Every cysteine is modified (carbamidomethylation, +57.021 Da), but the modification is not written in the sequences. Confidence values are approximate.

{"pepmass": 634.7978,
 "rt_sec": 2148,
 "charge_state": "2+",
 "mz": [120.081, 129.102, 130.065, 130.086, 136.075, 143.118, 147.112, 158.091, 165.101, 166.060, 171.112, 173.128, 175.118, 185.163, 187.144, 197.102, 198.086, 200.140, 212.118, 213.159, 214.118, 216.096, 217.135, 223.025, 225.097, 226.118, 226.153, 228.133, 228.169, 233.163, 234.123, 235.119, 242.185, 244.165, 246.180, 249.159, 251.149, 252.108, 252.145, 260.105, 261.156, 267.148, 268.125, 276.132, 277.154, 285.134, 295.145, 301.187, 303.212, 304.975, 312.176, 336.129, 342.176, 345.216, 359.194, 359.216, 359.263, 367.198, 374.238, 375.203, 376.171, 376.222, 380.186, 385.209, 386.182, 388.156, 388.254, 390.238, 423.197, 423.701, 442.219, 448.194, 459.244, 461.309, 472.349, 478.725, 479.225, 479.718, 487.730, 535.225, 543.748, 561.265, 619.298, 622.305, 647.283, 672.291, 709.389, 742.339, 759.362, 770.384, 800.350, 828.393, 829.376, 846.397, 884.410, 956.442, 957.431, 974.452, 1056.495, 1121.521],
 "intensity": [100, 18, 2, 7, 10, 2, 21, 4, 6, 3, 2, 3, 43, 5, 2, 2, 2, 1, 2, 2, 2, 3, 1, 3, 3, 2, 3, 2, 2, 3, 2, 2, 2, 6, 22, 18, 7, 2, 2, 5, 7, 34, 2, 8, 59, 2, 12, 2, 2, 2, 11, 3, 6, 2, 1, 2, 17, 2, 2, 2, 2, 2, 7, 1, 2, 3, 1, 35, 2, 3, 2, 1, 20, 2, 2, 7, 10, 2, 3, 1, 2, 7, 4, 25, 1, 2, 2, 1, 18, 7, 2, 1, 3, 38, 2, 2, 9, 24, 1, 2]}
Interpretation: FFQSHYFHR
Certainty: very high
Modifications: none
Formula: C62H77N17O13
Monoisotopic mass: 1267.5887 Da
Matched intensity: 53%
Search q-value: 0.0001
Protein: General transcription factor IIH subunit 1 (Gtf2h1, Q9DBA9)
Location: 223-231
Species: Mus musculus
Precursor neutral mass: 1267.581 Da
Residues whose order the peaks leave open: none
Assigned peaks:
ion	m/z
y1	175.12
y2	312.18
y3	459.24
y4	622.31
y5	759.36
y5²⁺	380.19
y6	846.40
y6²⁺	423.70
y7	974.45
y7²⁺	487.73
y8	1121.52
y8²⁺	561.27
b2	295.15
b3	423.20
b5	647.28
y1-NH3	158.09
y3-NH3	442.22
y5-NH3	742.34
y6-H2O	828.39
y6-NH3	829.38
y7-H2O	956.44
y7-H2O²⁺	478.73
a2	267.15
a5	619.30
internal SH-CO	197.10
internal QS-H2O	198.09
internal QS	216.10
internal SH	225.10
internal FQ	276.13
internal FH	285.13
internal SHY	388.16
internal HYF	448.19
internal SHYF	535.23
F immonium	120.08
Y immonium	136.08

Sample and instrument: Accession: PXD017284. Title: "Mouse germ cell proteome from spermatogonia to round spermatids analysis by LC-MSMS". The sample material stems from Mus musculus. Sample details: material: male germ cells; fraction: fraction 5. The peptides come from proteins digested with trypsin. Which instrument and fragmentation? Q Exactive HF and HCD.